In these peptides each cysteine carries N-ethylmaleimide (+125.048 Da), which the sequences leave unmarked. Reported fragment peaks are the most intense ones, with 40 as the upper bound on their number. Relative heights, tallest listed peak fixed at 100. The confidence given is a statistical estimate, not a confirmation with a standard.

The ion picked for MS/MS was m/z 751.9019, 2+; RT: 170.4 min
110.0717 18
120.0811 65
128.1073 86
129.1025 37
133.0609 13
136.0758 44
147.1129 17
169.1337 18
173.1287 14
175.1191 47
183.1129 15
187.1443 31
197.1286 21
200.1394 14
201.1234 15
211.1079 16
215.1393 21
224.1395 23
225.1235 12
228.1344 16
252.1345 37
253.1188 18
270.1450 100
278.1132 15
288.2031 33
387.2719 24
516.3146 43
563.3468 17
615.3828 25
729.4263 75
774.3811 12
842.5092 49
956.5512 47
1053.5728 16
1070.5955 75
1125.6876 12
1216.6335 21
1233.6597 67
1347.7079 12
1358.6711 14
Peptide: [+42.0106]-LNYNNLNVEVLR - 0.60
Marked peaks:
110.0717 18 n/a
120.0811 65 n/a
128.1073 86 a1
129.1025 37 n/a
133.0609 13 n/a
136.0758 44 Y immonium
147.1129 17 n/a
169.1337 18 n/a
173.1287 14 n/a
175.1191 47 y1
183.1129 15 n/a
187.1443 31 n/a
197.1286 21 n/a
200.1394 14 internal NL-CO
201.1234 15 n/a
211.1079 16 n/a
215.1393 21 n/a
224.1395 23 n/a
225.1235 12 n/a
228.1344 16 internal NL
252.1345 37 b2-H2O
253.1188 18 b2-NH3
270.1450 100 b2
278.1132 15 internal NY
288.2031 33 y2
387.2719 24 y3
516.3146 43 y4
563.3468 17 n/a
615.3828 25 y5
729.4263 75 y6
774.3811 12 b6
842.5092 49 y7
956.5512 47 y8
1053.5728 16 y9-NH3
1070.5955 75 y9
1125.6876 12 n/a
1216.6335 21 y10-NH3
1233.6597 67 y10
1347.7079 12 y11
1358.6711 14 n/a

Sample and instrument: The biological material was derived from Drosophila melanogaster. Sample conditions: strain: S2R+; material: cells; genotype: control knockdown (lacZ dsRNA). Proteins were proteolysed with trypsin. Precursors were fragmented using HCD; instrument: Q Exactive Plus.